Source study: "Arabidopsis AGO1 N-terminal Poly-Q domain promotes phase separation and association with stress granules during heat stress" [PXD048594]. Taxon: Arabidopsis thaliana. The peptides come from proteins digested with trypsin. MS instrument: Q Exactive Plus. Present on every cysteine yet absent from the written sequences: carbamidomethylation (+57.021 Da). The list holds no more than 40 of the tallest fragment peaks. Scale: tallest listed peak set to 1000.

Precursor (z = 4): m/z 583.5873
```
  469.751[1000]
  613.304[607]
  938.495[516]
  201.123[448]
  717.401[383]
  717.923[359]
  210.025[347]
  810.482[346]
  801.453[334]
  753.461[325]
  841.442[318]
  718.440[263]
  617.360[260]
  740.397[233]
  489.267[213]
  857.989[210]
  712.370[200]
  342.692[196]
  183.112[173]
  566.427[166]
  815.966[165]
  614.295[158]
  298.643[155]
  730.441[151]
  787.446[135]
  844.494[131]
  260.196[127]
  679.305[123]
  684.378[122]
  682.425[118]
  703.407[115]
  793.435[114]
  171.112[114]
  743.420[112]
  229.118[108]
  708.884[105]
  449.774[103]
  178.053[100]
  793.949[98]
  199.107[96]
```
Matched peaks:
489.27 → y4
617.36 → y5
730.44 → y6
449.77 → y8++
682.43 → y12++
753.46 → y14++
810.48 → y15++
613.30 → b6
712.37 → b7
717.40 → b14++
801.45 → b16++
857.99 → b17++
298.64 → b6-NH3++
708.88 → b14-NH3++
684.38 → a7
Suggested sequence: STRGPNVNAAVRPLPALKENVK
Match confidence: 90%
Formula: C101H175N33O30
Calculated monoisotopic mass: 2330.3183 Da
Precursor error: +0.8 ppm
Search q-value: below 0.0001
Observed mass: 2330.320 Da